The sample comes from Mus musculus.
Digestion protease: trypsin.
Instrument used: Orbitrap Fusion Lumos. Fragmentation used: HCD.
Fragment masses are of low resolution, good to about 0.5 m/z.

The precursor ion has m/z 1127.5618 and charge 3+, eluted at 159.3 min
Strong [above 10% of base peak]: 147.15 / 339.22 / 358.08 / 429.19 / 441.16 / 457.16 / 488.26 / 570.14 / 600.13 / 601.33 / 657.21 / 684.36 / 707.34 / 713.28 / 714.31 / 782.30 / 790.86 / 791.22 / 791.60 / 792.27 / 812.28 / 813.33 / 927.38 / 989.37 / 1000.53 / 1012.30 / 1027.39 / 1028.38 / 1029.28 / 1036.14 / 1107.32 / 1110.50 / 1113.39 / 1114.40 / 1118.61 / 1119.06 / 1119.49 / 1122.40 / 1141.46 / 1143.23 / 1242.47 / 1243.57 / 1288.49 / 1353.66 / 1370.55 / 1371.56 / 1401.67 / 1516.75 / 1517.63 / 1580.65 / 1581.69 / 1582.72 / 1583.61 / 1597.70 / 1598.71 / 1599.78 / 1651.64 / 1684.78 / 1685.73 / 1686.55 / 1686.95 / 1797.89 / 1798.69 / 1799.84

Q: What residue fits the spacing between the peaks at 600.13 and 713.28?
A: A gap of 113.15 fits leucine or isoleucine (L/I), residue mass 113.08.

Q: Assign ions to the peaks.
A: 147.15 y1 or a2, 441.16 y3, 600.13 b6, 713.28 b7, 714.31 b7 isotope, 790.86 y13++, 791.60 b16++, 812.28 y6, 813.33 y6 isotope, 927.38 y7, 1028.38 y8, 1029.28 y8 isotope, 1113.39 b11, 1141.46 y9, 1242.47 y10, 1243.57 y10 isotope, 1370.55 y11, 1371.56 y11 isotope, 1580.65 y13, 1581.69 y13 isotope, 1651.64 y14

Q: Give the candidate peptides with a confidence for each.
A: SSQPEALVSLTNNAVAFAPLQTLTDEEIM[+15.9949]M[+15.9949]K, 99%

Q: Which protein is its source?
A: Short/branched chain specific acyl-CoA dehydrogenase, mitochondrial (Acadsb, Q9DBL1), residues 35 to 65.

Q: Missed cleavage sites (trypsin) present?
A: No missed sites.